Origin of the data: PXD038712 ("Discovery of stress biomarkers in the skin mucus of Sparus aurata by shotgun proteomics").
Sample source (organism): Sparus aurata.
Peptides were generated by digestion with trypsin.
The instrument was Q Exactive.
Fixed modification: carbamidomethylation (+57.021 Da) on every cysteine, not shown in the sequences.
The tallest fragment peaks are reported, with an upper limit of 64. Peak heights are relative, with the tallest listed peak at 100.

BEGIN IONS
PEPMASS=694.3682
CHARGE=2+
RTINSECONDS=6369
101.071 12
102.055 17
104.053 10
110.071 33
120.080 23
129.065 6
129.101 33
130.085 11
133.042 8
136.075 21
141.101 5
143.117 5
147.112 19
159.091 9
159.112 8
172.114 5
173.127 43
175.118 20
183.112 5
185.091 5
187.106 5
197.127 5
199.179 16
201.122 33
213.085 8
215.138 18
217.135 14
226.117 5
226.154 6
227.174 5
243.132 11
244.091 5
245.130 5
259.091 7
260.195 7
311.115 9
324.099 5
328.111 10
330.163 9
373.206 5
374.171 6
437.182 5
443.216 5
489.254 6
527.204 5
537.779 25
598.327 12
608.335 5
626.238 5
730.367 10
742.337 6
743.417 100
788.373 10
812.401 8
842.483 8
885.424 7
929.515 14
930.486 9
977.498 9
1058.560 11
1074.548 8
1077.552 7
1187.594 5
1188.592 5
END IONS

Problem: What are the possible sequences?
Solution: {"SLEESVPGLAMVR": "99%"}

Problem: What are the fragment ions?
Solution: 743.417: y7+, 173.127: a2+, 201.122: b2+, 175.118: y1+, 102.055: immonium E, 929.515: y9+, 1058.560: y10+, 104.053: immonium M, 330.163: b3+, 842.483: y8+, 183.112: b2-H2O+, 1188.592: y11+ iso1, 1187.594: y11+

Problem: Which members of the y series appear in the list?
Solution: y1, y7, y8, y9, y10 and y11.

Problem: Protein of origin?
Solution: Pre-mRNA-processing factor 39 (PRPF39, A0A671YNW2), residues 560 to 572.

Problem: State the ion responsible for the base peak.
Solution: It is y7+ at m/z 743.417: the last 7 residues (PGLAMVR), charge 1+.